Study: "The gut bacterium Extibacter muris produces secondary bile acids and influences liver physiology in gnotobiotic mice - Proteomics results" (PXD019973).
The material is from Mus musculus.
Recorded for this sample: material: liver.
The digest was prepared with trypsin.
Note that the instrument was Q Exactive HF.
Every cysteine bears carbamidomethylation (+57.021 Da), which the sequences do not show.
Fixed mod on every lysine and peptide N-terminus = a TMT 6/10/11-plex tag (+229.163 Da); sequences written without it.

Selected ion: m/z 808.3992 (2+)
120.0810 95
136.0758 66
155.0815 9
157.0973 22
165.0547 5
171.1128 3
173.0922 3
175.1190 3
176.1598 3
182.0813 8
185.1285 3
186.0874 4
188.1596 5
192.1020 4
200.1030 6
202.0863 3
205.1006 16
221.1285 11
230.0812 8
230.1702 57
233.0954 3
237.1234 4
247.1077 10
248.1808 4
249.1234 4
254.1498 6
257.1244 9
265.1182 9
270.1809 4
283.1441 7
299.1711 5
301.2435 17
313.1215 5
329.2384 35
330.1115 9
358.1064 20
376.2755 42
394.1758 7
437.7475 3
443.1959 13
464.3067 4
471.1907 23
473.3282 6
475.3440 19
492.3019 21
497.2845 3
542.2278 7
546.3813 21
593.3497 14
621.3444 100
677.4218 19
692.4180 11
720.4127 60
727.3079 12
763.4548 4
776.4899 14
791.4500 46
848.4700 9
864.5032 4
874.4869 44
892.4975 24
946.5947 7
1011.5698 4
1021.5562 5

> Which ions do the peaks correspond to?
mz,ion
182.0813,y1
313.1215,y2
329.2384,b1
492.3019,b2
621.3444,b3
720.4127,b4
791.4500,b5
892.4975,b6
874.4869,b6-H2O
1021.5562,b7-H2O
301.2435,a1
464.3067,a2
593.3497,a3
692.4180,a4
763.4548,a5
864.5032,a6
155.0815,int AT-H2O
171.1128,int VA
173.0922,int AT
205.1006,int TM-CO
221.1285,int TF-CO
233.0954,int TM
237.1234,int YT-CO
247.1077,int YT-H2O
249.1234,int TF
265.1182,int YT
120.0810,immonium F
136.0758,immonium Y
230.1702,intact tag

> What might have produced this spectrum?
1) VYEVATFYTMY - 99%